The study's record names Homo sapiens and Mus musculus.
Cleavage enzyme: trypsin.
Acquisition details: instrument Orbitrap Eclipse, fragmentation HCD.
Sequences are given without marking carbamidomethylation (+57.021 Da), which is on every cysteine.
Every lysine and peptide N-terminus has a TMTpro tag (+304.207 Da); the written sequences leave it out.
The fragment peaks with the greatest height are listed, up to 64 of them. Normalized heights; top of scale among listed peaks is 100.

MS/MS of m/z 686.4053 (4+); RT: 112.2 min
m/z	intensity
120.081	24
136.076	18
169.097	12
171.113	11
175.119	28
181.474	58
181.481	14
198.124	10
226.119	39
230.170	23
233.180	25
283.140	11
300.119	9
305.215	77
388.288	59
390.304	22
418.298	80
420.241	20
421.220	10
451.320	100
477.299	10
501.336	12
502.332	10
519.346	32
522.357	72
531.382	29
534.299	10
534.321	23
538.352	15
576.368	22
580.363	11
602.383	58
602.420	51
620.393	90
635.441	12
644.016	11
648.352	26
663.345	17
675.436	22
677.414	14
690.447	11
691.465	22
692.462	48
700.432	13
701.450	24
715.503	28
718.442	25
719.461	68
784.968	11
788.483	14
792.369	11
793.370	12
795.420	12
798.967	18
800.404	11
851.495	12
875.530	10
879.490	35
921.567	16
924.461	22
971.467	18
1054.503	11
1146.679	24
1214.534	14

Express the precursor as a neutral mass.
It is 2741.592 Da, since (m/z − 1.00728) × 4 gives that value.

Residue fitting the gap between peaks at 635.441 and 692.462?
The peaks are 57.021 apart, matching glycine (G) with residue mass 57.021.

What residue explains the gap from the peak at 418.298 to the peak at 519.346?
A residue mass of 101.048, that of threonine (T), matches the observed gap of 101.048.

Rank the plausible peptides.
{"LTTVCPTSKPQTQGLAK": "99%"}

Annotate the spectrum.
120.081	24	unassigned
136.076	18	unassigned
169.097	12	unassigned
171.113	11	internal-GL
175.119	28	unassigned
181.474	58	unassigned
181.481	14	unassigned
198.124	10	internal-PQ-CO
226.119	39	internal-PQ
230.170	23	unassigned
233.180	25	unassigned
283.140	11	unassigned
300.119	9	unassigned
305.215	77	intact tag
388.288	59	unassigned
390.304	22	a1
418.298	80	b1
420.241	20	unassigned
421.220	10	unassigned
451.320	100	y1
477.299	10	unassigned
501.336	12	b2-H2O
502.332	10	unassigned
519.346	32	b2
522.357	72	y2
531.382	29	unassigned
534.299	10	unassigned
534.321	23	unassigned
538.352	15	unassigned
576.368	22	unassigned
580.363	11	unassigned
602.383	58	b3-H2O
602.420	51	unassigned
620.393	90	b3
635.441	12	y3
644.016	11	unassigned
648.352	26	unassigned
663.345	17	unassigned
675.436	22	y4-NH3
677.414	14	unassigned
690.447	11	unassigned
691.465	22	a4
692.462	48	y4
700.432	13	unassigned
701.450	24	b4-H2O
715.503	28	unassigned
718.442	25	internal-PTSK
719.461	68	b4
784.968	11	unassigned
788.483	14	unassigned
792.369	11	unassigned
793.370	12	unassigned
795.420	12	unassigned
798.967	18	b9²⁺
800.404	11	unassigned
851.495	12	a5
875.530	10	unassigned
879.490	35	b5
921.567	16	y6
924.461	22	unassigned
971.467	18	unassigned
1054.503	11	unassigned
1146.679	24	y8
1214.534	14	unassigned

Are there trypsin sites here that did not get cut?
Count: 0.

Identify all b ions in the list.
b1, b2, b3, b4, b5 and b9.

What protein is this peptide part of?
Proto-oncogene tyrosine-protein kinase Src (SRC, P12931, Homo sapiens), residues 244 to 260 (shared; other genes: 1).